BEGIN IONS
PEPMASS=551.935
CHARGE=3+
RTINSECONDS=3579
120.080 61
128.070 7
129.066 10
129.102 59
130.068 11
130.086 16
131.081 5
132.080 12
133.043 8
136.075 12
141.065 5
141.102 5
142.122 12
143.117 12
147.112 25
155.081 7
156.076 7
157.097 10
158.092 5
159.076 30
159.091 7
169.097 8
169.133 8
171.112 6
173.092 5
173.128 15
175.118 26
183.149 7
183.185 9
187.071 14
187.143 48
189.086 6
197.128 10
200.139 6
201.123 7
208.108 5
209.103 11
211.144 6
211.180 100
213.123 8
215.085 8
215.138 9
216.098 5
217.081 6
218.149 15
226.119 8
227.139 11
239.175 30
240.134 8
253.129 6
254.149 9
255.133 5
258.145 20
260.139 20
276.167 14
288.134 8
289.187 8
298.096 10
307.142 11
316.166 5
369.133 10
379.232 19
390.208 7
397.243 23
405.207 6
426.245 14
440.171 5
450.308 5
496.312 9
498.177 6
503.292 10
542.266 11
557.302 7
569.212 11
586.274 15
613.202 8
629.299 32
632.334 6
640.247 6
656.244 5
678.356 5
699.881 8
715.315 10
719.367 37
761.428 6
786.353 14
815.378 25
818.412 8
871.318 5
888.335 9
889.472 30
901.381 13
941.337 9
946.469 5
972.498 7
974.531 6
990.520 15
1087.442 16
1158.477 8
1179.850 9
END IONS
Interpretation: [Delta:H(2)C(2)]-VLTGVAGEDAEC[Carbamidomethyl]HAAK
Estimated confidence: 90%
Modifications: an acetaldehyde adduct on the N-terminus and carbamidomethylation on C12
Explained intensity: 36%
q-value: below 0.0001
Protein match: Importin-7 (IPO7, O95373)
Taxon: Homo sapiens
Precursor neutral mass: 1652.783 Da
Marked peaks:
- 129.102: y1-H2O
- 130.086: y1-NH3
- 133.043: imm. C(cam)
- 147.112: y1
- 200.139: y2-H2O
- 201.123: y2-NH3
- 211.180: a2
- 218.149: y2
- 239.175: b2
- 240.134: int. TGV-H2O
- 258.145: int. TGV
- 289.187: y3
- 369.133: int. C[Carbamidomethyl]HA
- 379.232: b4-H2O
- 397.243: b4
- 426.245: y4
- 440.171: int. C[Carbamidomethyl]HAA
- 496.312: b5
- 498.177: int. AEC[Carbamidomethyl]H
- 586.274: y5
- 715.315: y6
- 786.353: y7
- 901.381: y8
- 1087.442: y10
- 1158.477: y11

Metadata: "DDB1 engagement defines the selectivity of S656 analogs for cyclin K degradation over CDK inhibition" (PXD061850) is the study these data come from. Sample source (organism): Homo sapiens. The sample: strain: OCI-AML5; material: cells. Proteolysis: trypsin. Instrument = Q Exactive HF; fragmentation = HCD.